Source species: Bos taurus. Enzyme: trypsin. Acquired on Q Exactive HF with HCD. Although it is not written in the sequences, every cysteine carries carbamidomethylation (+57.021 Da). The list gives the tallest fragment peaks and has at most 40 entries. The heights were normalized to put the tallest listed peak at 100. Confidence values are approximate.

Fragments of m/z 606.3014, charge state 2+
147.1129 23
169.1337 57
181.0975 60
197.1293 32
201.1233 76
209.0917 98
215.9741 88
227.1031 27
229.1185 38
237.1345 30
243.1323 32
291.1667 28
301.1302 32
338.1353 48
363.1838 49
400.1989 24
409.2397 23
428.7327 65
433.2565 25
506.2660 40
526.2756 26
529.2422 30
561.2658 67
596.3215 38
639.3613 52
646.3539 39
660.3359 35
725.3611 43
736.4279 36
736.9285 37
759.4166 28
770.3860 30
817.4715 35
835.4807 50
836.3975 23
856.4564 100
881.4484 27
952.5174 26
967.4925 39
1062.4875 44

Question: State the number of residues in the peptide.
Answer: 10 residues long.

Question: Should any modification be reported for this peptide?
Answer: Modifications to report: none.

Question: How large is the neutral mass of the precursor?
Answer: 1210.588 Da. Working: subtract the proton mass 1.00728 from the m/z, then multiply by 2.

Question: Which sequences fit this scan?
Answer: EPEPVVHYEI (prob. 99%)

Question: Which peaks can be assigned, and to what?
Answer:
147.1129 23 unknown
169.1337 57 unknown
181.0975 60 unknown
197.1293 32 unknown
201.1233 76 unknown
209.0917 98 b2-H2O
215.9741 88 unknown
227.1031 27 b2
229.1185 38 unknown
237.1345 30 unknown
243.1323 32 y2-H2O
291.1667 28 unknown
301.1302 32 unknown
338.1353 48 b3-H2O
363.1838 49 unknown
400.1989 24 internal-VHY
409.2397 23 unknown
428.7327 65 y7^2+
433.2565 25 internal-PVVH
506.2660 40 unknown
526.2756 26 unknown
529.2422 30 internal-VHYE
561.2658 67 y4
596.3215 38 internal-PVVHY
639.3613 52 unknown
646.3539 39 unknown
660.3359 35 y5
725.3611 43 internal-PVVHYE
736.4279 36 unknown
736.9285 37 unknown
759.4166 28 unknown
770.3860 30 b7-H2O
817.4715 35 unknown
835.4807 50 unknown
836.3975 23 unknown
856.4564 100 y7
881.4484 27 unknown
952.5174 26 unknown
967.4925 39 y8-H2O
1062.4875 44 b9-H2O
Apparently also in the isolation window: DLDPARVNVPVIGGHAGK (3+, m/z 605.67): 147.1129 y1, 229.1185 b2, 526.2756 y6, 639.3613 y7, 835.4807 y9, 881.4484 b8